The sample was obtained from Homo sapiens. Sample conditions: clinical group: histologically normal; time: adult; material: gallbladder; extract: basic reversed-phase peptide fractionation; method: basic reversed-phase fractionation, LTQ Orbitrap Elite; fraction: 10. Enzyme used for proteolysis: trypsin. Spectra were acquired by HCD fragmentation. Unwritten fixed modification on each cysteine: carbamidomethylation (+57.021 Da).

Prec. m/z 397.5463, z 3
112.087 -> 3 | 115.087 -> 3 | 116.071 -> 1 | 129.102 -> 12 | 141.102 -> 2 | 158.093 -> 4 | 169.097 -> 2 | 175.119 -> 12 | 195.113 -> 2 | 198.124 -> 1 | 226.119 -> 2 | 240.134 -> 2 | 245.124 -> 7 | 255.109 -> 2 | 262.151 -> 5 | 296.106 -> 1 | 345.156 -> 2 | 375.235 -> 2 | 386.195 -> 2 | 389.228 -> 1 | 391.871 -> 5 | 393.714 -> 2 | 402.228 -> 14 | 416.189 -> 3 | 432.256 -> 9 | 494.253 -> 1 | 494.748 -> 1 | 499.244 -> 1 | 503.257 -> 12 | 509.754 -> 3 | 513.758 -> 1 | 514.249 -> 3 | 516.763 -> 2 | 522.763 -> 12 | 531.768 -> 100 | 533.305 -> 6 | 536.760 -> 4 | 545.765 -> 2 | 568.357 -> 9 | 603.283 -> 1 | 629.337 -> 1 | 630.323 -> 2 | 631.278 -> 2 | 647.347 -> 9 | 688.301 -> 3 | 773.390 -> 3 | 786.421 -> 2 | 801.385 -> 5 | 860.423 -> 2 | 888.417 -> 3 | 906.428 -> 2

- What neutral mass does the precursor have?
  From (m/z − 1.00728) × 3 we get 1189.617 Da.

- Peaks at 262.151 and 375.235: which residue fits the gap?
  The residue mass of leucine or isoleucine (L/I) is 113.084, which matches the gap of 113.084.

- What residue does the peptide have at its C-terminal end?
  Arginine, symbol R.

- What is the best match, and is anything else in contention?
  KGSDRNTGLSR (99%)

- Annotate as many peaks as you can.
  112.087 (R-NH3 immonium), 158.093 (y1-NH3), 169.097 (b2-NH3), 175.119 (y1), 245.124 (y2-NH3), 262.151 (y2), 375.235 (y3), 391.871 (prec-NH3^3+), 393.714 (y7-NH3^2+), 402.228 (y7^2+), 416.189 (internal-GSDR), 432.256 (y4), 494.253 (y9-H2O^2+), 494.748 (y9-NH3^2+), 503.257 (y9^2+), 522.763 (y10-H2O^2+), 531.768 (y10^2+), 533.305 (y5), 629.337 (y6-H2O), 630.323 (y6-NH3), 647.347 (y6), 786.421 (y7-NH3)

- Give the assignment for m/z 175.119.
  m/z 175.119 = y1; the last residue (R), charge 1+.

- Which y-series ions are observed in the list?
  y1, y2, y3, y4, y5, y6, y7, y9 and y10.

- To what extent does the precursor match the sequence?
  Since the calculated m/z is 397.5461, the error works out to +0.6 ppm.